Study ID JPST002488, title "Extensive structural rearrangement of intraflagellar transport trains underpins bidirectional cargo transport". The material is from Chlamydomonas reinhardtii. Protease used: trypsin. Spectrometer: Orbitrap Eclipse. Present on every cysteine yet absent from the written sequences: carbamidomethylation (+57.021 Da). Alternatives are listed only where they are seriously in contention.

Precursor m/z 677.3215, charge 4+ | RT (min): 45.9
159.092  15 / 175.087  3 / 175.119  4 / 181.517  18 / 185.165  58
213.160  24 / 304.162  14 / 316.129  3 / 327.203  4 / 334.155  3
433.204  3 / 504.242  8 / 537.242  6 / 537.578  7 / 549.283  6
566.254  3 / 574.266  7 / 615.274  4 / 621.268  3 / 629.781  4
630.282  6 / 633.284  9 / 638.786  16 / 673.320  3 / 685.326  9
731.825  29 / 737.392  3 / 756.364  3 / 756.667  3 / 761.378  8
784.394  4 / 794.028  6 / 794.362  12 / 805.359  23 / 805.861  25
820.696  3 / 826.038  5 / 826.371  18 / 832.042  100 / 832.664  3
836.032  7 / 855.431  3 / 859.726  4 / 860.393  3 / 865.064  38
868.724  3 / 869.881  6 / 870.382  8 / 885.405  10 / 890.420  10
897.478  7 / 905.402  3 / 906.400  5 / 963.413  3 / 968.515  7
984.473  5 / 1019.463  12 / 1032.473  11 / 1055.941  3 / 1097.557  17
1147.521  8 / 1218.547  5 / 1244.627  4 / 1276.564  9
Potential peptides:
- IVNIRGEDAEFWEQEEKEAEER	0.99
Formula: C116H176N32O43 | Monoisotopic mass: 2705.2569 Da | Mass error: -0.0 ppm | Intensity explained: 79% | Cleavages seen: 18 of 21 | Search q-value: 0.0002 | From protein: 5'-nucleotidase (CHLRE_03g180600v5, A0A2K3DXR8) | Protein positions: 600-621 | Species: Chlamydomonas reinhardtii | Neutral mass: 2705.257 Da
Peak identities:
mz,ion
832.042,y20^3+
185.165,a2
865.064,y21^3+
731.825,y11^2+
805.861,y12^2+ isotope
213.160,b2
805.359,y12^2+
1097.557,b10
638.786,y10^2+
159.092,imm(W)
304.162,y2
794.362,y19^3+ isotope
1019.463,y8
890.420,y7
1276.564,y10
633.284,y5
761.378,y6
1147.521,y9
504.242,y4
870.382,y13^2+ isotope
574.266,y9^2+
537.578,y12^3+ isotope
968.515,b9
897.478,b8
869.881,y13^2+
537.242,y12^3+
549.283,b10^2+
630.282,y10-H2O^2+ isotope
794.028,y19^3+
629.781,y10-H2O^2+
175.119,y1
327.203,b3
615.274,y5-H2O
1244.627,b11
334.155,FW internal
905.402,y14^2+
1055.941,y17^2+
316.129,WE internal
433.204,y3